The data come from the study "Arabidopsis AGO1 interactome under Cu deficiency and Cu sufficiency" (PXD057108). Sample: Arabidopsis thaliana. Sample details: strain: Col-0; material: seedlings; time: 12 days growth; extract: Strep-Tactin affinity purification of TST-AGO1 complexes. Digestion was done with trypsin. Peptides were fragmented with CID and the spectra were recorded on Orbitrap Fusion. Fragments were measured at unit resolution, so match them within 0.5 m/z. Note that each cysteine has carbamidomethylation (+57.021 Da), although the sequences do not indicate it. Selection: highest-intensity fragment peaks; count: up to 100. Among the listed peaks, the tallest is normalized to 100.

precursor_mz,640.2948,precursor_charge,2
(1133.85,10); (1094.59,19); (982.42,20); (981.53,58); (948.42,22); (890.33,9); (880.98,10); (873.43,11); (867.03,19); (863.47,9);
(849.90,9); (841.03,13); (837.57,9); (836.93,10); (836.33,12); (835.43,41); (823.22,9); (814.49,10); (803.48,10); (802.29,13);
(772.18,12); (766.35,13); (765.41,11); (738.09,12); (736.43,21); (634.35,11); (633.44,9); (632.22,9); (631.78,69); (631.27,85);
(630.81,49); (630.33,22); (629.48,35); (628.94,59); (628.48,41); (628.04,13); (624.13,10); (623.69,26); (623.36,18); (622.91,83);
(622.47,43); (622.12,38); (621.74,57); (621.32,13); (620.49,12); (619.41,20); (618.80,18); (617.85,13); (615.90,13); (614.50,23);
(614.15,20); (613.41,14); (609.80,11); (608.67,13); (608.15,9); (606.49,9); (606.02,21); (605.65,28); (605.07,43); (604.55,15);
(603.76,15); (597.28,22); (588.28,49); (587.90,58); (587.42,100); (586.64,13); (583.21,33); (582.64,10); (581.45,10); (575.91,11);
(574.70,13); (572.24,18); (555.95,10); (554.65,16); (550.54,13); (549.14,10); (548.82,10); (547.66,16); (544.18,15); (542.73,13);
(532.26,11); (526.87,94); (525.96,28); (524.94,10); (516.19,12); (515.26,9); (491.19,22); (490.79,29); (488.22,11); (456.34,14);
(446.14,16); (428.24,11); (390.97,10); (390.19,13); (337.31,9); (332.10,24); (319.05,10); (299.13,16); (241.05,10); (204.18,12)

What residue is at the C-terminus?
K = lysine.

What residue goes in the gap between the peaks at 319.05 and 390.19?
For a gap of 71.14, the match is alanine (A), with residue mass 71.04.

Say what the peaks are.
precursor-H2O++ (631.27), y6 (622.47), y8 (835.43), y11++ (583.21), b3 (332.10), y5 (491.19), y9 (948.42), y7 (736.43), b5 (544.18), y4 (390.19), a5 (516.19), y2 (204.18), y8 isotope (836.33), b8-NH3 (873.43), b4-NH3 (428.24), y3 (319.05), b8 (890.33)

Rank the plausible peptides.
  NGCIVNMTADGK - 99%